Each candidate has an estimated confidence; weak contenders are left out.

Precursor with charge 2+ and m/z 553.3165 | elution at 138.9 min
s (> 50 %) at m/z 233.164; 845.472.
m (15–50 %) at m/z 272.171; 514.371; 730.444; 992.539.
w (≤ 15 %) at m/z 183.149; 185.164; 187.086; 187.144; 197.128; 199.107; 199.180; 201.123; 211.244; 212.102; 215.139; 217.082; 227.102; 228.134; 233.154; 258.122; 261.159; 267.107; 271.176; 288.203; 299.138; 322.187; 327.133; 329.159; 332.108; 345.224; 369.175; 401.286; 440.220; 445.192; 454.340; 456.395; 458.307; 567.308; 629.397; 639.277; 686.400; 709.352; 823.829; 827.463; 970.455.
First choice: LFDTDLIIR
How sure: high, 99%
Also possible: nothing close
PTMs: none | Chemical formula: C51H84N12O15 | Monoisotopic mass: 1104.6179 Da | Error: +0.5 ppm | Matched intensity: 60% | Bond coverage: 7 of 8 | Protein: DHH family protein (CT1181, Q8KD73) | Organism: Chlorobaculum tepidum | Order not fixed by the main ion series: I8-R9
Marked peaks:
| m/z | ion |
|---|---|
| 288.20 | y_2+ |
| 401.29 | y_3+ |
| 514.37 | y_4+ |
| 629.40 | y_5+ |
| 730.44 | y_6+ |
| 845.47 | y_7+ |
| 992.54 | y_8+ |
| 261.16 | b_2+ |
| 271.18 | y_2-NH3+ |
| 827.46 | y_7-H2O+ |
| 233.16 | a_2+ |
| 217.08 | int. DT |
| 332.11 | int. DTD |
| 445.19 | int. DTDL |
Likely also present: IESLHEFNPMLGLR, charge 3, m/z 552.62; its peaks: y_3+ 345.22, y_4+ 458.31, y_6+ 686.40, b_6+ 709.35, b_8+ 970.46

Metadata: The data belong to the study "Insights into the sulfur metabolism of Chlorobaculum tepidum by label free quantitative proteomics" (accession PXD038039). The origin of the sample is Chlorobaculum tepidum TLS. Recorded for this sample: material: whole cell lysate; time: 20 hours post incubation. Proteins were cut into peptides with trypsin. Fragmentation = HCD.